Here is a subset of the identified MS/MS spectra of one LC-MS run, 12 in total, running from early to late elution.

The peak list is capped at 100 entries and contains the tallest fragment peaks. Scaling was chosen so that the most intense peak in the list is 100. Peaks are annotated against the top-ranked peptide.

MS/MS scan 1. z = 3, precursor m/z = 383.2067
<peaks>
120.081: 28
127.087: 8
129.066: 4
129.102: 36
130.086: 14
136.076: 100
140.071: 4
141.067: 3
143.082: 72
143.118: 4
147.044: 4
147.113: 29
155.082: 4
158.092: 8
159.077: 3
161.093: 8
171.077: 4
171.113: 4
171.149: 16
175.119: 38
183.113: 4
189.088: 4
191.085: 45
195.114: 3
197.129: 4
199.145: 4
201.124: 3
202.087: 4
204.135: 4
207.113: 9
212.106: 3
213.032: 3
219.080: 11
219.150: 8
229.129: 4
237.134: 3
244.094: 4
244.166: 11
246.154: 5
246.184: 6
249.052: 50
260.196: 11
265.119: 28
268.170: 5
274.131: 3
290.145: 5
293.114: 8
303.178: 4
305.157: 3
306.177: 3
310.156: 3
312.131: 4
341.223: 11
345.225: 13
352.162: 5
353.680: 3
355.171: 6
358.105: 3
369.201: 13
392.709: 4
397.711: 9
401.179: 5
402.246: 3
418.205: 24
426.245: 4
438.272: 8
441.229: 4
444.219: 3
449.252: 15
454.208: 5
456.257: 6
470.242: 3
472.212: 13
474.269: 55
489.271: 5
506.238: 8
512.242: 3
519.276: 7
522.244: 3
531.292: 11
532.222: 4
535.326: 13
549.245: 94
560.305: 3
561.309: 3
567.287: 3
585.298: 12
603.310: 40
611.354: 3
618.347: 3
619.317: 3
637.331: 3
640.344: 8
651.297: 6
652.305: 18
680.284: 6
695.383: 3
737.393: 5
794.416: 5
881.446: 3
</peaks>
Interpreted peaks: y1-18 (129.102) | y1-17 (130.086) | y1 (147.113) | a2 (161.093) | b2-18 (171.077) | y3(2+) (171.113) | b2 (189.088) | y2 (244.166) | y5(2+) (268.170) | y3 (341.223) | y4 (438.272) | y5 (535.326)
Best match: TSSSHLPPPPK
ID confidence: 0.90
Other possibilities: none
Neutral mass: 1146.598 Da

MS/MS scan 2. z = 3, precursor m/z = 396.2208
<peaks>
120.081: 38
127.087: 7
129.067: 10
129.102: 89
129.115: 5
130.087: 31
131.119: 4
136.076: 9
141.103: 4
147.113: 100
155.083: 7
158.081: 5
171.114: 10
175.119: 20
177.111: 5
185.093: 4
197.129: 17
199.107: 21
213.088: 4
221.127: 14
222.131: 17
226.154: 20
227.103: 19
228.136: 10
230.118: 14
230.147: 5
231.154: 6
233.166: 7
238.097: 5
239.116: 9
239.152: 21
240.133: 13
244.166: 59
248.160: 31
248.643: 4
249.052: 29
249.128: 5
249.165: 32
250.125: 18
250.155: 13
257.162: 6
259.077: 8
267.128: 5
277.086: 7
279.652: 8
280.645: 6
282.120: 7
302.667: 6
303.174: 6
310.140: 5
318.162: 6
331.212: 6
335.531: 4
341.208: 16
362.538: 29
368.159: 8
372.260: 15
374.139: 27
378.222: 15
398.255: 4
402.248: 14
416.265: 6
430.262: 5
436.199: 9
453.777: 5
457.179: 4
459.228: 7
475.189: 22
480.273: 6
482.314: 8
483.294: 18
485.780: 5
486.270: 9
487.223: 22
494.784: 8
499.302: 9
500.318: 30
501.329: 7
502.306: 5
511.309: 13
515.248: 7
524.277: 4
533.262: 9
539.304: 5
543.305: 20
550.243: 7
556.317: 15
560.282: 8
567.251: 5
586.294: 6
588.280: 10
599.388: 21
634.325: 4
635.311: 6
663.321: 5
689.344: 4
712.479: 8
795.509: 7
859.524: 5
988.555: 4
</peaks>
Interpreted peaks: y1-18 (129.102) | y1-17 (130.087) | y1 (147.113) | a2 (171.114) | b2 (199.107) | y2-18 (226.154) | y2 (244.166) | b3-18 (310.140) | y9(3+) (362.538) | y3 (372.260) | internal-PEM[+15.9949] (374.139) | y7(2+) (430.262) | b4-18 (457.179) | b4 (475.189) | y4-18 (482.314) | y4-17 (483.294) | y8-18(2+) (485.780) | y8-17(2+) (486.270) | internal-PEM[+15.9949]I (487.223) | y8(2+) (494.784) | y4 (500.318) | y9-64(2+) (511.309) | b5-64 (524.277) | y9(2+) (543.305) | internal-PEM[+15.9949]IV (586.294) | b5 (588.280) | y5 (599.388) | y6 (712.479) | y7-64 (795.509) | y7 (859.524) | y8 (988.555)
Best match: TPEM[+15.9949]IVQKPK
ID confidence: 0.99
Other possibilities: none
Neutral mass: 1185.641 Da
Probable second peptide in the scan: SGHPGPVGPAGVR, charge 3, m/z 396.54; its peaks: y1 (175.119) | b3 (282.120) | y3 (331.212) | y4 (402.248) | b5 (436.199) | y5 (499.302) | b8 (689.344)

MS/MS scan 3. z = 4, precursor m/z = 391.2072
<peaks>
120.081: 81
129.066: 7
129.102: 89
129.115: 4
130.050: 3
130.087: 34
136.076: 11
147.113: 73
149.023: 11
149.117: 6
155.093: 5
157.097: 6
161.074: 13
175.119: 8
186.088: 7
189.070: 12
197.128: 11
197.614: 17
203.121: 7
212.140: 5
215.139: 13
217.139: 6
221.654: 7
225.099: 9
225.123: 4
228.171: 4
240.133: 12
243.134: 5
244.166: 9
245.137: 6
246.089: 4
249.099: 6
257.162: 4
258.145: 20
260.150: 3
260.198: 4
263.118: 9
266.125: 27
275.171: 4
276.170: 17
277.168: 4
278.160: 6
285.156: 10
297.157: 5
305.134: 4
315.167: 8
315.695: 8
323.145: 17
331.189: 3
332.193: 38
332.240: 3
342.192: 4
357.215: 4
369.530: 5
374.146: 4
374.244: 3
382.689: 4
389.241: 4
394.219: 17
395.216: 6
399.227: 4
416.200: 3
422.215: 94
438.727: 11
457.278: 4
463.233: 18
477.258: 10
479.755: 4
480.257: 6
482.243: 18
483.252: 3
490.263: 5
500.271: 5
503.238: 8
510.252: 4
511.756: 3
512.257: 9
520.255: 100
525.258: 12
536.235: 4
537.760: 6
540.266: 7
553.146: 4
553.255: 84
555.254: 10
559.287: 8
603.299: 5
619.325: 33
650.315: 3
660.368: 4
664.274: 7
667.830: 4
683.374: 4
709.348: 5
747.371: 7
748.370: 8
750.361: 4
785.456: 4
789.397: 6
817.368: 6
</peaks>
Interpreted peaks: y1-18 (129.102) | imm. R (129.115) | y1-17 (130.087) | y1 (147.113) | b2 (228.171) | y2-18 (258.145) | b3 (357.215) | y3 (389.241) | y6(2+) (395.216) | y7(2+) (438.727) | y8(2+) (482.243) | y9-18(2+) (537.760) | y10(2+) (603.299) | y5 (660.368) | y11(2+) (667.830)
Best match: VKELESSEDRLEK
ID confidence: 0.99
Other possibilities: none
Neutral mass: 1560.800 Da

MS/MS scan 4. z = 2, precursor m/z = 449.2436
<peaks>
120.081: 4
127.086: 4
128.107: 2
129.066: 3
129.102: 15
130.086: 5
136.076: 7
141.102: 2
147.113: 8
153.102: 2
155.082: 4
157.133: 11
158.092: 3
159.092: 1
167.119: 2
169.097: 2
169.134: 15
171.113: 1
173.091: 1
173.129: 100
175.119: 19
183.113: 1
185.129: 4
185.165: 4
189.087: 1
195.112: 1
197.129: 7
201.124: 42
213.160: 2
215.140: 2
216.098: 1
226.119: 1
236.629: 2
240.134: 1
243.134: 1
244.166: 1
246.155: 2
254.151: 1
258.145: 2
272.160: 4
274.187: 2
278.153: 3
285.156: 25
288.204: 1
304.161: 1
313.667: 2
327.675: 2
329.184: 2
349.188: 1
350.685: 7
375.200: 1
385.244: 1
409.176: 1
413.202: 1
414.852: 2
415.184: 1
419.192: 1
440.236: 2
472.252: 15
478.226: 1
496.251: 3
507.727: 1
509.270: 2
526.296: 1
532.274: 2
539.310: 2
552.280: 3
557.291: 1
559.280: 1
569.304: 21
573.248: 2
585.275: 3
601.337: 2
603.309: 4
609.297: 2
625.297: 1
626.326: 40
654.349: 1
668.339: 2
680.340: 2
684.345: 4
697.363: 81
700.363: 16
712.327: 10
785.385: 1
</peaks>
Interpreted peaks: internal-GP-28 (127.086) | internal-AG (129.066) | internal-PA-28 (141.102) | internal-GP (155.082) | internal-LA-28 (157.133) | y1-17 (158.092) | internal-PP-28 (167.119) | internal-PA (169.097) | a2 (173.129) | y1 (175.119) | b2-18 (183.113) | internal-LA (185.129) | internal-PP (195.112) | b2 (201.124) | internal-AGP (226.119) | y4(2+) (236.629) | a3 (244.166) | b3-18 (254.151) | b3 (272.160) | y5(2+) (285.156) | y2 (304.161) | y6(2+) (313.667) | b4 (329.184) | y7(2+) (349.188) | y3 (375.200) | parent-18(2+) (440.236) | y4 (472.252) | y5-17 (552.280) | y5 (569.304) | y6-17 (609.297) | y6 (626.326) | y7-17 (680.340) | y7 (697.363)
Best match: SLAGPPAER
ID confidence: 0.99
Other possibilities: none
Neutral mass: 896.473 Da

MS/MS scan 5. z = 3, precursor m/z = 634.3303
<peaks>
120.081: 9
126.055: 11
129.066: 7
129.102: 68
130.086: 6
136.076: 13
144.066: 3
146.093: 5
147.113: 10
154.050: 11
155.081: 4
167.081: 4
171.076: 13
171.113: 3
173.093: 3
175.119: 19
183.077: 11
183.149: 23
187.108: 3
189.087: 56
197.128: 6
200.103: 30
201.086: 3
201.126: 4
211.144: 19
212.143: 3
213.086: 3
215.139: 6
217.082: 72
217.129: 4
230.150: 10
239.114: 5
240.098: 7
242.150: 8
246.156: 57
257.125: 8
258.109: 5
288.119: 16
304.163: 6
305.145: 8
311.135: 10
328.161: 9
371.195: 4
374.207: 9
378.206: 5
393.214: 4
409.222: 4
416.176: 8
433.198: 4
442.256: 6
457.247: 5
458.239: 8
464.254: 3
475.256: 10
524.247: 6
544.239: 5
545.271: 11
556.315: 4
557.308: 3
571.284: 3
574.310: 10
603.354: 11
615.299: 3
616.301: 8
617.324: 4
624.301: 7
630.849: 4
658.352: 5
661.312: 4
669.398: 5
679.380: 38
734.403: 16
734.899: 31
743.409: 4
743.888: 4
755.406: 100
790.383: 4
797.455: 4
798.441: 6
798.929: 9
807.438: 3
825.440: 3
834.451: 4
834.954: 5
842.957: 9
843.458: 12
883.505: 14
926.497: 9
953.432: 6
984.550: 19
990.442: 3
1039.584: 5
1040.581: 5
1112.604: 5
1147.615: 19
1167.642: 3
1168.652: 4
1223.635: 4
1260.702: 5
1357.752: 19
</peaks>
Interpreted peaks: imm. Y (136.076) | internal-EA-28 (173.093) | y1 (175.119) | internal-EA-18 (183.077) | internal-PI-28 (183.149) | a2 (189.087) | internal-AQ (200.103) | internal-EA (201.086) | internal-LS (201.126) | internal-PI (211.144) | internal-PD (213.086) | b2 (217.082) | internal-TK (230.150) | y2 (246.156) | internal-QQ (257.125) | b3 (288.119) | internal-AQQ (328.161) | internal-PIY (374.207) | y7(2+) (378.206) | internal-YTK (393.214) | b4 (416.176) | y8(2+) (442.256) | y4 (458.239) | internal-PIYT (475.256) | b5 (544.239) | y5 (545.271) | y10(2+) (574.310) | internal-PIYTK (603.354) | y11(2+) (630.849) | y6 (658.352) | y12(2+) (679.380) | y13-18(2+) (734.403) | y13-17(2+) (734.899) | y13(2+) (743.409) | y7 (755.406) | y14-18(2+) (798.441) | y14-17(2+) (798.929) | y14(2+) (807.438) | y15-17(2+) (834.451) | y15-17(2+) 13C (834.954) | y15(2+) (842.957) | y15(2+) 13C (843.458) | y8 (883.505) | y9 (984.550) | y10 (1147.615) | y11 (1260.702) | y12 (1357.752)
Best match: SEAQQPIYTKPLSPDAR
ID confidence: 0.99
Other possibilities: none
Neutral mass: 1899.969 Da

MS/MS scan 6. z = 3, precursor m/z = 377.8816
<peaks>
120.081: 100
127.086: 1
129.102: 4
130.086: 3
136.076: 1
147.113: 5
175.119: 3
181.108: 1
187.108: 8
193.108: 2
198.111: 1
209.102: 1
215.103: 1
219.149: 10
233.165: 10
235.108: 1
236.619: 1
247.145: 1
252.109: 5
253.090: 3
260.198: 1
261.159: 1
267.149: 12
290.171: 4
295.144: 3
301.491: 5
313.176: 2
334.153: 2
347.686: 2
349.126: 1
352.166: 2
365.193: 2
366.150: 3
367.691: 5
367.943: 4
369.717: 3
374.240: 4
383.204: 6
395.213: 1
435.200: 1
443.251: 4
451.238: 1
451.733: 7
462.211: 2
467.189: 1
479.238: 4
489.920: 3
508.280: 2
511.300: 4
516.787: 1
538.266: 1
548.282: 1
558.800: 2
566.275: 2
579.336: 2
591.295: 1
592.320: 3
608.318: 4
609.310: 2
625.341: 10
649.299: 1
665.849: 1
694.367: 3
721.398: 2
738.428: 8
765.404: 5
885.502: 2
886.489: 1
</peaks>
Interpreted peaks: imm. F (120.081) | y1-18 (129.102) | y1-17 (130.086) | y1 (147.113) | a2 (219.149) | internal-FI-28 (233.165) | b2 (247.145) | internal-NH (252.109) | y2 (260.198) | internal-FI (261.159) | internal-FF-28 (267.149) | internal-FF (295.144) | y5(2+) (313.176) | internal-INH (365.193) | internal-NHN (366.150) | y6(2+) (369.717) | y3 (374.240) | y7(2+) (443.251) | internal-INHN (479.238) | y4 (511.300) | y8(2+) (516.787) | y5-17 (608.318) | y5 (625.341) | y6-17 (721.398) | y6 (738.428) | y7 (885.502)
Best match: VFFINHNIK
ID confidence: 0.99
Other possibilities: none
Neutral mass: 1130.623 Da

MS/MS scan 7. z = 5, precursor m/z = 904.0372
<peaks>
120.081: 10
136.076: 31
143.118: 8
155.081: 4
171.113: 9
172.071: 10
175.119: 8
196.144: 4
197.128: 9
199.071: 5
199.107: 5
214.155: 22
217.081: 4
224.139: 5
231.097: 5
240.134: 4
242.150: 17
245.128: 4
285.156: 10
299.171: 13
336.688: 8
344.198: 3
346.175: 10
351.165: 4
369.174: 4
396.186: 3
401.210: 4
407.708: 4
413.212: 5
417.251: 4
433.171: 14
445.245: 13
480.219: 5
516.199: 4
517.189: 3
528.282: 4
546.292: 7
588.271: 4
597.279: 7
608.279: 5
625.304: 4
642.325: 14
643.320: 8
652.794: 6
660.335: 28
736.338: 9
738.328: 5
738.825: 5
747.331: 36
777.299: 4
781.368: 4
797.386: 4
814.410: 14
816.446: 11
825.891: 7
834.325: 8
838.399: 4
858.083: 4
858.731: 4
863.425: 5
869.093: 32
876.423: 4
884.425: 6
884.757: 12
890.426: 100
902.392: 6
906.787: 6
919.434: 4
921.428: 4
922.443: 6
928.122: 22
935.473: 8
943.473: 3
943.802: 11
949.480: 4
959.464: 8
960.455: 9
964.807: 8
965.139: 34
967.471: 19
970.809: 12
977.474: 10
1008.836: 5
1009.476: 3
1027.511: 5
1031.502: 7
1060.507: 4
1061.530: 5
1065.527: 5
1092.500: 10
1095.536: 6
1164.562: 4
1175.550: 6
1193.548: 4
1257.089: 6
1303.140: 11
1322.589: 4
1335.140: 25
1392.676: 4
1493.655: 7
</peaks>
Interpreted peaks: imm. F (120.081) | imm. Y (136.076) | internal-PG (155.081) | a2 (171.113) | internal-NG (172.071) | y1 (175.119) | internal-DT-18 (199.071) | b2 (199.107) | internal-IQ-28 (214.155) | internal-DT (217.081) | internal-TE (231.097) | internal-IQ (242.150) | internal-PF (245.128) | internal-NGI (285.156) | internal-GIQ (299.171) | y5(2+) (336.688) | internal-PFV (344.198) | b3 (346.175) | y6(2+) (401.210) | internal-NGIQ (413.212) | a4 (417.251) | internal-PGYD (433.171) | b4 (445.245) | internal-PGTSH (480.219) | b5-18 (528.282) | b5 (546.292) | internal-PGTSHQ (608.279) | b6-18 (642.325) | b6 (660.335) | y12(2+) (797.386) | b8 (814.410) | y13(2+) (825.891) | y22(3+) (858.083) | y23(3+) (890.426) | y24(3+) (928.122) | y16-64(2+) (935.473) | a9 (949.480) | b9-18 (959.464) | b9-17 (960.455) | y16(2+) (967.471) | y25(3+) (970.809) | b9 (977.474) | y27(3+) (1027.511) | y17(2+) (1031.502) | y28(3+) (1065.527) | b10 (1092.500) | y18(2+) (1095.536) | b11 (1193.548) | y23-64(2+) (1303.140) | b12 (1322.589) | y23(2+) (1335.140) | b14 (1493.655)
Best match: TPFVTNPGYDTENGIQLPGTSHQQPSVGQQM[+15.9949]IFEEHGFRR
ID confidence: 0.90
Other possibilities: PTFVTNPGYDTENGIQLPGTSHQQPSVGQQM[+15.9949]IFEEHGFRR - 0.10
Two adjacent residues could be the other way round.
Neutral mass: 4515.150 Da

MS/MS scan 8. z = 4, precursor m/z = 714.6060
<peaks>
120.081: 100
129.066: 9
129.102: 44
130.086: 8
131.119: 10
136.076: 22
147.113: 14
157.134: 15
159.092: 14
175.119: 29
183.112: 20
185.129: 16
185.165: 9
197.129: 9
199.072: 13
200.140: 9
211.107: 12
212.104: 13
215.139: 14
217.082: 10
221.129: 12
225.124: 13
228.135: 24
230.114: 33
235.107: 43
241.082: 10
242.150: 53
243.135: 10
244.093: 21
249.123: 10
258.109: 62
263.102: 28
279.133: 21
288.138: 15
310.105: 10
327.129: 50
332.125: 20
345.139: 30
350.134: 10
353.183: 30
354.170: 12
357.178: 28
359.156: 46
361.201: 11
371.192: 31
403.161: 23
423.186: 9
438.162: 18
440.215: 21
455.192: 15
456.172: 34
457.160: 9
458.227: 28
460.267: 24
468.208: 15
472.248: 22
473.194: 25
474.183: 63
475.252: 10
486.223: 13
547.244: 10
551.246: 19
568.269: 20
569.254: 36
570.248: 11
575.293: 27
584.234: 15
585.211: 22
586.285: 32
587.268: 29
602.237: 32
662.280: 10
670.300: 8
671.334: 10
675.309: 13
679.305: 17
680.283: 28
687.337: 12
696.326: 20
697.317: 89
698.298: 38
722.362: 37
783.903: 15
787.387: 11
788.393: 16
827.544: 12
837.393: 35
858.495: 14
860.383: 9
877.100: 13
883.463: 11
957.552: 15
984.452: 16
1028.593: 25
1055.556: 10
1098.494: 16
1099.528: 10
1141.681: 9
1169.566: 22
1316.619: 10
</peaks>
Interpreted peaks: imm. F (120.081) | imm. W (159.092) | y1 (175.119) | a2 (200.140) | b2-17 (211.107) | b2 (228.135) | y2 (361.201) | y3 (460.267) | y4 (575.293) | y5 (722.362) | y12(2+) (787.387) | y6 (837.393) | y7 (984.452) | y8 (1098.494) | b10 (1169.566) | y10 (1316.619)
Best match: LNDALDRLEELKEFANFDFDVWR
ID confidence: 0.99
Other possibilities: none
Neutral mass: 2854.395 Da

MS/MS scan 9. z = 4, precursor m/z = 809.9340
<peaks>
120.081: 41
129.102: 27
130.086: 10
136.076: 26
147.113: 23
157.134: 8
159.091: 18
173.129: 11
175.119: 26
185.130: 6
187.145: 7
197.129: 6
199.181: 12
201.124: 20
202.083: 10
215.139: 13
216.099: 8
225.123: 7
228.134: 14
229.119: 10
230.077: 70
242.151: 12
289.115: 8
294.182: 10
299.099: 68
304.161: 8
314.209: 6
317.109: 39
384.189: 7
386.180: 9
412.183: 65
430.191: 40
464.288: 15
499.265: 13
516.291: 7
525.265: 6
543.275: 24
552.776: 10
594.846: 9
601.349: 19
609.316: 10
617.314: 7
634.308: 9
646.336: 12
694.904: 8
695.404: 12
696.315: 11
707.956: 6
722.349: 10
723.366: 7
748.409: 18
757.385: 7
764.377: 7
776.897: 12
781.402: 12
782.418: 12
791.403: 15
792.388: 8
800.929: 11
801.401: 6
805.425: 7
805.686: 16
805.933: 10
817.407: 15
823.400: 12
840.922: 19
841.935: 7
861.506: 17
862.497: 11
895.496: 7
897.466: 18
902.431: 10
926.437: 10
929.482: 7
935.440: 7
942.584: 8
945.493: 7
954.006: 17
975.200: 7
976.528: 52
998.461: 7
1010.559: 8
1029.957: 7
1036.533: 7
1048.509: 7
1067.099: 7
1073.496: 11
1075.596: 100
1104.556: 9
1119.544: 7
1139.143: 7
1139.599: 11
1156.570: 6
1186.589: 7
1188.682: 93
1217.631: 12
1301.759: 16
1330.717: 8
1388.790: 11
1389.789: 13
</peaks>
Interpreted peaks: imm. F (120.081) | imm. Y (136.076) | imm. W (159.091) | y1 (175.119) | y2 (304.161) | b8(2+) (552.776) | b9(2+) (609.316) | y6 (722.349) | y12(2+) (776.897) | parent-18(4+) (805.425) | parent-17(4+) (805.686) | parent-17(4+) 13C (805.933) | y7 (823.400) | y13(2+) (840.922) | y14(2+) (897.466) | y15-17(2+) (945.493) | y15(2+) (954.006) | y16(2+) (1010.559) | y17(2+) (1067.099) | b8 (1104.556) | b17(2+) (1139.143) | b9 (1217.631) | b10 (1330.717)
Best match: WQEYRELVLLLLQWIRHHTAAFEER
ID confidence: 0.90
Other possibilities: none
Neutral mass: 3235.707 Da
Probable second peptide in the scan: NDSIIVDIFHGLFK, charge 2, m/z 809.43; its peaks: y1 (147.113) | b2 (230.077) | y2 (294.182) | b3 (317.109) | b4 (430.191) | y4 (464.288) | b5 (543.275) | y5 (601.349) | y7 (861.506) | y8 (976.528) | y9 (1075.596) | y10 (1188.682) | y11 (1301.759) | y12 (1388.790)

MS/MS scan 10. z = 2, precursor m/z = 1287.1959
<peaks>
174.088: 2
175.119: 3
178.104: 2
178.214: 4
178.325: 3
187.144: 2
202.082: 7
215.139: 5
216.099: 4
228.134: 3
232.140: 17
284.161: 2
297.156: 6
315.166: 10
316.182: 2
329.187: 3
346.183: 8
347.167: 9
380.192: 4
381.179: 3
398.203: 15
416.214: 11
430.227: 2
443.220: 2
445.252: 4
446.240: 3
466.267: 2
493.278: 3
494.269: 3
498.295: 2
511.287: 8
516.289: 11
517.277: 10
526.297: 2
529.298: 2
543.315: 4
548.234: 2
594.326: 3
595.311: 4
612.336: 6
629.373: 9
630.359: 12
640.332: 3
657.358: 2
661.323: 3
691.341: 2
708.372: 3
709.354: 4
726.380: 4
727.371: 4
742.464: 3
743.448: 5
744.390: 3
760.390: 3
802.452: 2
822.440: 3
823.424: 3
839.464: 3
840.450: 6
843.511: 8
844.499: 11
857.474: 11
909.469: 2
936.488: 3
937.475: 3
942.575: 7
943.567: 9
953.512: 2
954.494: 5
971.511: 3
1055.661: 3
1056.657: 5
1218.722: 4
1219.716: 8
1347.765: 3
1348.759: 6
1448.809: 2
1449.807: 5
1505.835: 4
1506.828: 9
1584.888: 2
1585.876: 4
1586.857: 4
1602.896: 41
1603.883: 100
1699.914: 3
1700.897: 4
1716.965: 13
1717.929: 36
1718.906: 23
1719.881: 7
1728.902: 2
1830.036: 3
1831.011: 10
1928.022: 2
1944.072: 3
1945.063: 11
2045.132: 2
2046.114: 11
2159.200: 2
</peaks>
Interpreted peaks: a2 (174.088) | y1 (175.119) | b2 (202.082) | y2 (232.140) | b3-18 (297.156) | b3 (315.166) | y3 (346.183) | b4-18 (398.203) | b4 (416.214) | internal-TLTN (430.227) | y4 (445.252) | b5-18 (511.287) | y5 (516.289) | b5 (529.298) | internal-PGTEY (548.234) | b6-18 (612.336) | y6 (629.373) | internal-PGTEYI (661.323) | b7-18 (726.380) | b7-17 (727.371) | y7 (742.464) | b7 (744.390) | b8-18 (839.464) | b8-17 (840.450) | y8 (843.511) | b8 (857.474) | y9 (942.575) | b9-18 (953.512) | b9-17 (954.494) | b9 (971.511) | y10 (1055.661) | y11 (1218.722) | y12 (1347.765) | y13 (1448.809) | y14 (1505.835) | y15-18 (1584.888) | y15-17 (1585.876) | y15 (1602.896) | y16-17 (1699.914) | b18-17 (1928.022) | y18 (1944.072)
Best match: NSITLTNLNPGTEYIVTIIAVNGR
ID confidence: 0.99
Other possibilities: none
Neutral mass: 2572.377 Da

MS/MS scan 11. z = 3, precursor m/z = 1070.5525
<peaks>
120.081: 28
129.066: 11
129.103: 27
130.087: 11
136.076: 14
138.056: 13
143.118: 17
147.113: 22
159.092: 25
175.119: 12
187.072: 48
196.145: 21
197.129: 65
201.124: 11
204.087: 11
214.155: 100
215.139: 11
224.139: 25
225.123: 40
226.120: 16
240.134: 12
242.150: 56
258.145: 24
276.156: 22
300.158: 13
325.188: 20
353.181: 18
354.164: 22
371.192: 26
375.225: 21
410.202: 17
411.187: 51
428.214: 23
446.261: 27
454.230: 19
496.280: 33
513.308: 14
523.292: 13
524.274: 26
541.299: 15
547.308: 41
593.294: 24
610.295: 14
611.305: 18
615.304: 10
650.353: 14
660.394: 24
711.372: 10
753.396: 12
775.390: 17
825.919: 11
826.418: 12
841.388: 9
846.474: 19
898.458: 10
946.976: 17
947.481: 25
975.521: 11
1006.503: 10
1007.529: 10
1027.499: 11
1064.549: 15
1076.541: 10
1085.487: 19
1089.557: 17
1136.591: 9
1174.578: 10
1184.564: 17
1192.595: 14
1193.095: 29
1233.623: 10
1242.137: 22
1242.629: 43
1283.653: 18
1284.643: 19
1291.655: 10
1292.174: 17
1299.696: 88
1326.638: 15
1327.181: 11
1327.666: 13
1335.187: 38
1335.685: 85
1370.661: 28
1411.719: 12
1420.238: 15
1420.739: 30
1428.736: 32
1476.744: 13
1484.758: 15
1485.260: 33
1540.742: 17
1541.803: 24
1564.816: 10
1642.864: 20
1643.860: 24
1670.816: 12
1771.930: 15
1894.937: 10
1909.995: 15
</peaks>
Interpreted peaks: imm. F (120.081) | y1-18 (129.103) | y1-17 (130.087) | y1 (147.113) | imm. W (159.092) | internal-EG (187.072) | internal-TL-18 (197.129) | internal-IS (201.124) | a2 (214.155) | internal-TL (215.139) | b2-18 (224.139) | b2-17 (225.123) | b2 (242.150) | y2-18 (258.145) | y2 (276.156) | internal-LEG (300.158) | internal-PLN (325.188) | b3-18 (353.181) | b3-17 (354.164) | b3 (371.192) | y3 (375.225) | b4-18 (410.202) | b4-17 (411.187) | b4 (428.214) | y4 (446.261) | internal-EPLN (454.230) | a5 (513.308) | b5-18 (523.292) | b5-17 (524.274) | b5 (541.299) | y5 (547.308) | b6-17 (611.305) | y11(2+) (650.353) | y6 (660.394) | internal-PLNEWL (753.396) | b14-18(2+) (775.390) | b15-18(2+) (825.919) | b15-18(2+) 13C (826.418) | y7 (846.474) | b17-18(2+) (946.976) | b17-18(2+) 13C (947.481) | y8 (975.521) | parent-18(3+) (1064.549) | y9 (1089.557) | b11-18 (1136.591) | y20(2+) (1192.595) | y20(2+) 13C (1193.095) | y21-17(2+) (1233.623) | y21(2+) (1242.137) | y21(2+) 13C (1242.629) | b12-18 (1283.653) | b12-17 (1284.643) | y22(2+) (1291.655) | y11 (1299.696) | y23(2+) (1335.187) | y23(2+) 13C (1335.685) | y12-17 (1411.719) | y25(2+) (1420.238) | b13-18 (1420.739) | y12 (1428.736) | y26(2+) (1484.758) | y26(2+) 13C (1485.260) | y14 (1642.864) | y14 13C (1643.860) | y15 (1771.930)
Best match: QLEGISVVAQEFHETLEPLNEWLTAVEK
ID confidence: 0.99
Other possibilities: none
Neutral mass: 3208.636 Da

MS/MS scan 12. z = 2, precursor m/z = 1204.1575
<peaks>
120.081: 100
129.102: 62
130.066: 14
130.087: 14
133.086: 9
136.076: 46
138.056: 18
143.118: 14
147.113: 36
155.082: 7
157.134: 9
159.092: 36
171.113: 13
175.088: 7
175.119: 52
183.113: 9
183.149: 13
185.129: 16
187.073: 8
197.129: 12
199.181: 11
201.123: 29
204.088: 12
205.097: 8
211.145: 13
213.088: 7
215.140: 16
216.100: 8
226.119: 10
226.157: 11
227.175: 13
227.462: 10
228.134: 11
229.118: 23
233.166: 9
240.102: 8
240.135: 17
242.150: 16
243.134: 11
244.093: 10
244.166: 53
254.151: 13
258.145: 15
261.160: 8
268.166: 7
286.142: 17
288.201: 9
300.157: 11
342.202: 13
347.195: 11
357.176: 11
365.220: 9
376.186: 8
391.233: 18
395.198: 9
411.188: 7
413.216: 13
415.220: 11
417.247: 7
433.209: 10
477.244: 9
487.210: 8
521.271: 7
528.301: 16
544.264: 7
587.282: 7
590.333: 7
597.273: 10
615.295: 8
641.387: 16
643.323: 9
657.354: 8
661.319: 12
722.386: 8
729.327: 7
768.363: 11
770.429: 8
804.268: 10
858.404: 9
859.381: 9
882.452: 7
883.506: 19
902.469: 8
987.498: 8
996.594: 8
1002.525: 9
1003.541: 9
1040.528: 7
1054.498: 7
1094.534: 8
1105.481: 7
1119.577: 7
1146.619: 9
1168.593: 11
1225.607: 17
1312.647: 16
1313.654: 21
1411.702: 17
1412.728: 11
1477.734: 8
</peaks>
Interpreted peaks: imm. F (120.081) | y1-18 (129.102) | y1-17 (130.087) | y1 (147.113) | internal-GGE (244.093) | y2-18 (258.145) | internal-GEL (300.157) | internal-ELV (342.202) | y3 (347.195) | internal-GGEL (357.176) | internal-LFD (376.186) | b4 (415.220) | b5 (528.301) | b6 (641.387) | b8 (883.506) | b9 (996.594) | y9-17 (1094.534) | y10 (1168.593) | y11 (1225.607) | y12 (1312.647) | y12 13C (1313.654) | y13 (1411.702)
Best match: TDVVLILELVSGGELFDFLAEK
ID confidence: 0.90
Other possibilities: none
Neutral mass: 2406.300 Da

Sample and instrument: Recorded for this sample: strain: H9c2. Cleaved with trypsin. The fragments were produced by HCD.